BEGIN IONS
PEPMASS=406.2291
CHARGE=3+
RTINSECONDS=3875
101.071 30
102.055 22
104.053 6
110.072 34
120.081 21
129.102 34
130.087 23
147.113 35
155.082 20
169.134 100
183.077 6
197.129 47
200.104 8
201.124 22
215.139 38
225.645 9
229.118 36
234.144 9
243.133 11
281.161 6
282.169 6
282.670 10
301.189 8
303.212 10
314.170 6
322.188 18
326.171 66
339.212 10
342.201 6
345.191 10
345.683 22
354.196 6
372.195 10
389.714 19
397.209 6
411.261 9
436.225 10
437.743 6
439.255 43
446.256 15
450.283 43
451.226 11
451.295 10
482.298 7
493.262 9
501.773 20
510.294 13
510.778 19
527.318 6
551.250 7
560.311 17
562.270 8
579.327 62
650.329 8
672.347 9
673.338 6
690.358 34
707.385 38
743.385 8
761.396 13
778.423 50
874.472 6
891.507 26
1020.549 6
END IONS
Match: PVELAQEFRK - 99%
Modifications: none
Elemental formula: C55H89N15O16
Precursor mass error: +3.5 ppm
Intensity explained: 81%
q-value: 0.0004
Protein: NADH dehydrogenase [ubiquinone] iron-sulfur protein 3, mitochondrial (Ndufs3, Q9DCT2)
Species: Mus musculus
Precursor neutral mass: 1215.665 Da
Specificity: one end was not made by the enzyme
Residues whose order the peaks leave open: none
Identified fragments:
147.113  y1+
303.212  y2+
450.283  y3+
225.645  y3++
579.327  y4+
707.385  y5+
354.196  y5++
778.423  y6+
389.714  y6++
891.507  y7+
446.256  y7++
1020.549  y8+
510.778  y8++
560.311  y9++
197.129  b2+
326.171  b3+
439.255  b4+
510.294  b5+
129.102  y1-H2O+
130.087  y1-NH3+
281.161  y4-H2O++
690.358  y5-NH3+
345.191  y5-H2O++
345.683  y5-NH3++
761.396  y6-NH3+
874.472  y7-NH3+
437.743  y7-NH3++
501.773  y8-H2O++
169.134  a2+
411.261  a4+
482.298  a5+
200.104  int. AQ
201.124  int. VE-CO
215.139  int. EL-CO
229.118  int. VE
243.133  int. EL
314.170  int. ELA
342.201  int. VEL
101.071  imm Q
102.055  imm E
120.081  imm F

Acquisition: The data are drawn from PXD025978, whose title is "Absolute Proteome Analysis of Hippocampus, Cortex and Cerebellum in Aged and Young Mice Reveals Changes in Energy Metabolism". The biological source of the sample is Mus musculus. The peptides result from digestion with trypsin. Run on Q Exactive HF, fragmented with HCD.